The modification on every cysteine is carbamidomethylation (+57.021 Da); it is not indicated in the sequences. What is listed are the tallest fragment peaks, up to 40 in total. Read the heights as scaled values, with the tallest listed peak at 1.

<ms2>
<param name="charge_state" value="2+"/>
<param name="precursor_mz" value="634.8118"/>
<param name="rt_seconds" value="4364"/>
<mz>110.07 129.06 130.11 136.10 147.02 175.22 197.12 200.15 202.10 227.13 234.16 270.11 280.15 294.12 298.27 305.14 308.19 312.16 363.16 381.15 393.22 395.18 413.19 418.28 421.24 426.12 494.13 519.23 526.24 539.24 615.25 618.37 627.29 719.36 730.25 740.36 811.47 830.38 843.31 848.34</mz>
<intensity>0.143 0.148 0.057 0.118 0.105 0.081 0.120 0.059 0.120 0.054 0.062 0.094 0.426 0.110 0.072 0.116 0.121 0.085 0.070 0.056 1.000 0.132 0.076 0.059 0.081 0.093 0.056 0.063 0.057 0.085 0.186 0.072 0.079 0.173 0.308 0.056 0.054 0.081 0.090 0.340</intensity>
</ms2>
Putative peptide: (pyro)-QLSNIDGYTFK (0.99)
Modified residues: cyclisation to pyroglutamate on the N-terminus; Molecular formula: C58H85N13O19; Calculated mass: 1267.6085 Da; Matched intensity: 33%; Backbone bonds with an ion: 6 of 10; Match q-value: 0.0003; From protein: Uncharacterized protein (SPN3US_0126, G5DEL9); Species: Salmonella phage
Identified fragments: y1-H2O+ 129.06, imm Y 136.10, y1+ 147.02, a2+ 197.12, y2+ or b3-H2O+ 294.12, y5++ 308.19, b3+ 312.16, y3+ 395.18, y7-H2O++ 413.19, b4+ 426.12, b5+ 539.24, y5+ 615.25, y6+ 730.25, y7+ 843.31

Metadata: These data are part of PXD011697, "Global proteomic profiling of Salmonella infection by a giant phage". Organism(s): Salmonella phage SPN3US. Conditions of this sample: material: cells; medium: M9CA medium with glucose. Digestion protease: trypsin. Acquired on Orbitrap Fusion Lumos. The fragment scans are low resolution (about ±0.5 m/z).